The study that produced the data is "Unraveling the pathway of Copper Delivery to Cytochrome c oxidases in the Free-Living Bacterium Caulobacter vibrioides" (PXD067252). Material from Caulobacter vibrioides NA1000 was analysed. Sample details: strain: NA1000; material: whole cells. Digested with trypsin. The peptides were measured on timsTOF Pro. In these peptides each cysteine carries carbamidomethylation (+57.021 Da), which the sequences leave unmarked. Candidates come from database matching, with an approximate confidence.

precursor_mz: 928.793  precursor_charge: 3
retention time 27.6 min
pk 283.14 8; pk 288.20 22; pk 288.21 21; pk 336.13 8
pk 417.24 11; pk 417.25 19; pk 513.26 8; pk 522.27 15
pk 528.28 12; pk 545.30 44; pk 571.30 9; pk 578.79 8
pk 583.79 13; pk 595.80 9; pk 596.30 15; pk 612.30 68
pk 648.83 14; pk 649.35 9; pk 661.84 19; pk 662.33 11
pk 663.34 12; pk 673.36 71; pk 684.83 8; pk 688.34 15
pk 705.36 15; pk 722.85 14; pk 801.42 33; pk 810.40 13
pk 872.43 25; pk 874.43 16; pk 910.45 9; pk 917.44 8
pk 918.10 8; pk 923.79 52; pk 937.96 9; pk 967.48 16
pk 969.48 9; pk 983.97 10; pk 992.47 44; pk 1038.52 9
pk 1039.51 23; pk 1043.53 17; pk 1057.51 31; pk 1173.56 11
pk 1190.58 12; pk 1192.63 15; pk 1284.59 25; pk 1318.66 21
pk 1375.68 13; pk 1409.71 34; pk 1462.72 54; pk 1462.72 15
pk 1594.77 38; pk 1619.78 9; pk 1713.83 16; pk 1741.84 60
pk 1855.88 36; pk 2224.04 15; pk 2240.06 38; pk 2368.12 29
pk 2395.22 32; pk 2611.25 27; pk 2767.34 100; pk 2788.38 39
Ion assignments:
ion	m/z
y2	288.20
y3	417.25
y4	545.30
y5	673.36
y6	801.42
y8	1043.53
y8(2+)	522.27
y9	1190.58
y9(2+)	595.80
y10	1318.66
y11	1375.68
y11(2+)	688.34
y12	1462.72
y21	2395.22
b9	967.48
b10	1038.52
b11(2+)	583.79
b12(2+)	612.30
b13(2+)	661.84
b14	1409.71
b14(2+)	705.36
b16	1594.77
b17	1741.84
b18	1855.88
b19(2+)	992.47
b21	2240.06
b22	2368.12
y4-NH3	528.28
y8-H2O(2+)	513.26
y9-NH3	1173.56
y12-H2O(2+)	722.85
b19-NH3(2+)	983.97
Assignment: ASACPRPQVAQGVSGQFNQQQQEIR (confidence 0.99)
Elemental formula: C115H186N40O39S
Calculated monoisotopic mass: 2783.3522 Da
Bonds covered: 16 of 24
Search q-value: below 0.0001
Taxon: Caulobacter vibrioides